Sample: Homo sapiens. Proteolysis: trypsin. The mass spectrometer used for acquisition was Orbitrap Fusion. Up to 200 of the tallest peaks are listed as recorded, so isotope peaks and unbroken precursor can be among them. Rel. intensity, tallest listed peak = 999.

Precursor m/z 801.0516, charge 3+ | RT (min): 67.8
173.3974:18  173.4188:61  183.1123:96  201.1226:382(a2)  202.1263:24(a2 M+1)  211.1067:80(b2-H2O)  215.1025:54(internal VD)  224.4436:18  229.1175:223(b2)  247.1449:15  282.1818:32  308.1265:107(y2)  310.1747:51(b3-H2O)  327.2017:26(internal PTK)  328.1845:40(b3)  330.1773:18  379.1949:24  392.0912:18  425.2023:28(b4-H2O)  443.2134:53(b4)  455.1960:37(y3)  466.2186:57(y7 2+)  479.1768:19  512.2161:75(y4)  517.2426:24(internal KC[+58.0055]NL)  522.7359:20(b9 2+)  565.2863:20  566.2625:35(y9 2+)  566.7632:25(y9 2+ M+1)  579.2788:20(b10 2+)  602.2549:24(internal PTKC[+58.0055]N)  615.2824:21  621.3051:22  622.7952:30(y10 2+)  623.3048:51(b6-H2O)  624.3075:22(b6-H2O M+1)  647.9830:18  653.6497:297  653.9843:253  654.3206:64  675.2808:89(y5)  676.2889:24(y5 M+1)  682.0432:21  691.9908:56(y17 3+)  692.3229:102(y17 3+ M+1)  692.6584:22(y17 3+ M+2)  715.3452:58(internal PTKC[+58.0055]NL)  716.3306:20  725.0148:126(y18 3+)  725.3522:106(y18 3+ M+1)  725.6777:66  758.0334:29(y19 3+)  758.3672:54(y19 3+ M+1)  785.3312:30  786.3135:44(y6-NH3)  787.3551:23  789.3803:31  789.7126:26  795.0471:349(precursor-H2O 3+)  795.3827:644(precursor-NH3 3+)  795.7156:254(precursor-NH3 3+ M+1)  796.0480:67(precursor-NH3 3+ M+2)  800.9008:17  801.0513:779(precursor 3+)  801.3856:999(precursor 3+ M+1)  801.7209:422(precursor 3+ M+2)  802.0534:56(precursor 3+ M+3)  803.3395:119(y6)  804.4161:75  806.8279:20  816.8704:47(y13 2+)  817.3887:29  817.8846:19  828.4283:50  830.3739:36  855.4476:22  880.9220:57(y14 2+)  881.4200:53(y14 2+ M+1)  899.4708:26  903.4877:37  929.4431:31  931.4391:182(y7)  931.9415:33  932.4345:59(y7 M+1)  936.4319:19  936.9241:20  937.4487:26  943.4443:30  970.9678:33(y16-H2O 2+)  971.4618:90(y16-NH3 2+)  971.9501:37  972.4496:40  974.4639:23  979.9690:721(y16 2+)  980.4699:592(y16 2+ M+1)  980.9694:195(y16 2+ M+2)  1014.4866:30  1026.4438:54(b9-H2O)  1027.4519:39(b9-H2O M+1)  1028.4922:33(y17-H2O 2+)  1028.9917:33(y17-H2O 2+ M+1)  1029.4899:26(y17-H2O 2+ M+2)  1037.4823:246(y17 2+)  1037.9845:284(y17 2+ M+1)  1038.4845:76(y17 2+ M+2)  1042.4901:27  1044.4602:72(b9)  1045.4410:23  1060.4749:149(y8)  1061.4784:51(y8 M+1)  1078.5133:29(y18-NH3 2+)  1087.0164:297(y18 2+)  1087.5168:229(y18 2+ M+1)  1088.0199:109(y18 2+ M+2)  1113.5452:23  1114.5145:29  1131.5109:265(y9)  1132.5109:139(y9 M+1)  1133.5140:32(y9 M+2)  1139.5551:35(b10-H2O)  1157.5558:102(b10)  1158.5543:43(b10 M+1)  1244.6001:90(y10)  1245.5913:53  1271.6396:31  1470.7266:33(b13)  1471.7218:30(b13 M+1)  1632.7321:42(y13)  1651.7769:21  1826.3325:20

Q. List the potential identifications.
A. EVVDPTKC[+58.0055]NLLAEKQYGFC[+58.0055]K
Match confidence: almost certain